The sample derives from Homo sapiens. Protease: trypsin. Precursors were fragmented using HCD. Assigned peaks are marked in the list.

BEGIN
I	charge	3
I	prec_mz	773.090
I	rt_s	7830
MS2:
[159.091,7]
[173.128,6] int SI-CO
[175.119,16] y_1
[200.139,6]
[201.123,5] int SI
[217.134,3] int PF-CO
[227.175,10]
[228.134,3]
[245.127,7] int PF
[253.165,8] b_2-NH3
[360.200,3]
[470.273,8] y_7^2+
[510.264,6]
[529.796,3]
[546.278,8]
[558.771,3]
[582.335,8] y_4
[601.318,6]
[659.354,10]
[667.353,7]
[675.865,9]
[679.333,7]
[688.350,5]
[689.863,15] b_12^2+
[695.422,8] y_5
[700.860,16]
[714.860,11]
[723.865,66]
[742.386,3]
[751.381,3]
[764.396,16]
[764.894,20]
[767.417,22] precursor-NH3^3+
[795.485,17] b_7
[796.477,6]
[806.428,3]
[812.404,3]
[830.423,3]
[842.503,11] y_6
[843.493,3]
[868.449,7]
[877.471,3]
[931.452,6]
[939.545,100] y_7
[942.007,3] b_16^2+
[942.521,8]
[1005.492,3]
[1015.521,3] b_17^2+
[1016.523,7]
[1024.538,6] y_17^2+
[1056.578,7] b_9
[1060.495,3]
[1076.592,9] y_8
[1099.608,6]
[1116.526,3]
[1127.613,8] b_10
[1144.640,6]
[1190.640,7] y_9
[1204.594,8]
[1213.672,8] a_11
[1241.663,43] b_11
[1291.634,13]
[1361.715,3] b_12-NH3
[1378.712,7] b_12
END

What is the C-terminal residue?
Arginine, R.

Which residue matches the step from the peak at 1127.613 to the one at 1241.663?
Between the peaks lies a gap of 114.050, matching asparagine (N), for which the residue mass is 114.043.

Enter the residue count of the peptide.
19 residues.

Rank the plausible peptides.
IRVPSIEFNANHPFLFFIR
Estimated confidence: 99%
Lower-ranked matches: none close

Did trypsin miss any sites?
1 skipped, after R2.

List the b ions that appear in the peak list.
b7, b9, b10, b11, b12, b16 and b17.

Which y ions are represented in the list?
y1, y4, y5, y6, y7, y8, y9 and y17.